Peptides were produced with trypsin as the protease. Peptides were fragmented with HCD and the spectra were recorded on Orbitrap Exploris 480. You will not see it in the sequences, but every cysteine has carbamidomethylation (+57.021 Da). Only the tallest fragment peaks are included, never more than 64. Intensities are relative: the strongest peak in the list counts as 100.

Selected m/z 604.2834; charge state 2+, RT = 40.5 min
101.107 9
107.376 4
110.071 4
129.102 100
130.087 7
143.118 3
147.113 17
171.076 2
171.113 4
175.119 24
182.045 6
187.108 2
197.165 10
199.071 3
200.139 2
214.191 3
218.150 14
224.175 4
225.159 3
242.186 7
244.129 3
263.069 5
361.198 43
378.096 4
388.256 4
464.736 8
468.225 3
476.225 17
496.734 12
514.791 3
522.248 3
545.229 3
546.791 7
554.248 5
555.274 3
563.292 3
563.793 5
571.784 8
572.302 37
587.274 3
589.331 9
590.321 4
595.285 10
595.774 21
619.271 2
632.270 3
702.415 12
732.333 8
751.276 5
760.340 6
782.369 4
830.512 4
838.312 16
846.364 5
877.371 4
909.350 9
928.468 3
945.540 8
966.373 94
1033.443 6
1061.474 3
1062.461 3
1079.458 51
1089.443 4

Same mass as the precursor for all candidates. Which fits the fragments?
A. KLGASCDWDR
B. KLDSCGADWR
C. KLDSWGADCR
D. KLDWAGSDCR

Answer: A
Compare the matched b and y ions: 10 for A, 8 for B, 5 for C and 5 for D.

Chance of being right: 90%
Identified fragments: y1 at 175.12; y3 at 476.23; y5 at 751.28; y6 at 838.31; y7 at 909.35; y8 at 966.37; y9 at 1079.46; b2 at 242.19; b7 at 732.33; b9 at 1033.44; b2-H2O at 224.18; b2-NH3 at 225.16; a1 at 101.11; a2 at 214.19; int(LG-CO) at 143.12; int(LG) at 171.11
Likely also present: DM(ox)DKLSNGLAK/2 at m/z 604.30, with y1 at 147.11; y2 at 218.15; b2 at 263.07; b3 at 378.10; y4 at 388.26; y6 at 589.33; b5 at 619.27; y7 at 702.42; y8 at 830.51; b8 at 877.37; y9 at 945.54